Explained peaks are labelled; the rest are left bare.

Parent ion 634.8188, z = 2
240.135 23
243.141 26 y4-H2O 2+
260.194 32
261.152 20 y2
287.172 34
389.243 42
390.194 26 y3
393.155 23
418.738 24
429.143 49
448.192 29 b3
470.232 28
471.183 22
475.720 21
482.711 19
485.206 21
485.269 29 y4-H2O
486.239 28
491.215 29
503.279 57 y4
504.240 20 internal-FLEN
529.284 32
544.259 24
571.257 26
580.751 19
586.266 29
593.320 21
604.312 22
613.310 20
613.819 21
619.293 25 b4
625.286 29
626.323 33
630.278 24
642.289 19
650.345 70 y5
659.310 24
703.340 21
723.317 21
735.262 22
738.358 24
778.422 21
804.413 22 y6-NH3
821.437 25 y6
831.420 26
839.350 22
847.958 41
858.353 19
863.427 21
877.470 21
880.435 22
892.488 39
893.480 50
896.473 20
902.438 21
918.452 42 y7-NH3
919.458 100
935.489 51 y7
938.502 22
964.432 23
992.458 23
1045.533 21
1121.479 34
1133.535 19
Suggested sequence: FWNK[Carbamyl]FLENK
Confidence in the match: 90%
Not ruled out: none in contention
Molecular formula: C61H85N15O15; Monoisotopic mass: 1267.6350 Da; Error: -9.4 ppm; Cleavages seen: 6 of 8; Precursor neutral mass: 1267.623 Da; Stretches of unproven order: F1-W2, N8-K9

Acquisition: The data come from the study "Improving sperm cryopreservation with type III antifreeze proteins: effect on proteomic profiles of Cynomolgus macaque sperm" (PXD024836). Sample details: organism: Macaca fascicularis; material: sperm. Digested with trypsin. Source instrument: timsTOF Pro.